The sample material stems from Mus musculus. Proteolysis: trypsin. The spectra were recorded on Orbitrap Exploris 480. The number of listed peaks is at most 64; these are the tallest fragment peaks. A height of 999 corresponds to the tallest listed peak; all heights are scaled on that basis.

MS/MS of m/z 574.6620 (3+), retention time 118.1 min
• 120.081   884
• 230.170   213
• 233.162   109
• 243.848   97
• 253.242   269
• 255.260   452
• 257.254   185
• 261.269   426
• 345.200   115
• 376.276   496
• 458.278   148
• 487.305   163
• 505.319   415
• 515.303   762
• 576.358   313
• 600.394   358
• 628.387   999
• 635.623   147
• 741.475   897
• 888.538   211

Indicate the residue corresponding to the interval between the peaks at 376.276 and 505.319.
Subtraction gives 129.043, which matches the residue mass of glutamate (E) (129.043).

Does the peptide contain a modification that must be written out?
Yes (a TMT 6/10/11-plex tag on the N-terminus, deamidation on N1 and a TMT 6/10/11-plex tag on K11).

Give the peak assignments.
376.276 y1; 505.319 y2; 576.358 y3; 345.200 b1; 458.278 b2; 515.303 b3; 628.387 b4; 741.475 b5; 888.538 b6; 487.305 a3; 600.394 a4; 120.081 immonium F; 230.170 cleaved tag

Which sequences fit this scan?
#1 (tmt)-N(deam)IGILFEEAEK(tmt) (confidence 0.99)

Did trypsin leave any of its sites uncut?
None.

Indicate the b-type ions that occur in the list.
b1, b2, b3, b4, b5 and b6.

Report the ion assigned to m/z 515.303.
Assignment for m/z 515.303: b3, i.e. the first 3 residues (NIG), charge 1+.

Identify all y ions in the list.
y1, y2 and y3.